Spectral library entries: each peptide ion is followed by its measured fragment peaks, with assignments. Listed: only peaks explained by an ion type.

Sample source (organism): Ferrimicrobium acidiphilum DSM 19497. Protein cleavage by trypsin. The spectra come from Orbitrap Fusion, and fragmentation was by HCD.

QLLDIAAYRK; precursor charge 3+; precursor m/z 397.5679
(130.086, 2) <y1-17>
(136.075, 3) <imm Y>
(147.113, 4) <y1>
(201.123, 33) <int LD-28>
(214.154, 9) <a2>
(224.138, 9) <b2-18>
(225.122, 4) <b2-17>
(229.118, 25) <int LD>
(269.161, 10) <y4^2>
(303.214, 5) <y2>
(304.679, 22) <y5^2>
(337.223, 5) <b3-18>
(361.221, 19) <y6^2>
(391.563, 11) <prec-18^3>
(418.734, 20) <y7^2>
(449.250, 4) <y3-17>
(452.250, 62) <b4-18>
(462.247, 5) <int AAYR>
(466.277, 32) <y3>
(470.259, 6) <b4>
(475.278, 15) <y8^2>
(520.292, 5) <y4-17>
(537.315, 88) <y4>
(565.333, 22) <b5-18>
(591.325, 4) <y5-17>
(608.352, 100) <y5>
(636.371, 6) <b6-18>
(721.436, 19) <y6>
(836.464, 24) <y7>
Confidence in the match: 99%

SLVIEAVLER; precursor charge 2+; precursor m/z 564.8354
(173.128, 28) <a2>
(185.164, 14) <int LV-28>
(201.123, 58) <b2>
(213.161, 10) <int LV>
(300.193, 36) <b3>
(304.160, 10) <y2>
(587.353, 41) <y5>
(716.396, 82) <y6>
(829.481, 100) <y7>
(928.551, 64) <y8>
Confidence in the match: 99%

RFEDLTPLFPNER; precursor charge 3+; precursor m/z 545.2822
(183.149, 26) <int PL-28>
(211.144, 18) <int PL>
(258.132, 9) <y4^2>
(331.671, 9) <y5^2>
(381.693, 15) <b6^2>
(436.736, 43) <y7^2>
(515.260, 84) <y4>
(548.247, 41) <b4>
(661.332, 55) <b5>
(662.331, 100) <y5>
(734.383, 20) <a6>
(744.369, 35) <b6-18>
(762.381, 68) <b6>
(775.411, 16) <y6>
(872.465, 72) <y7>
(972.520, 33) <b8>
Confidence in the match: 99%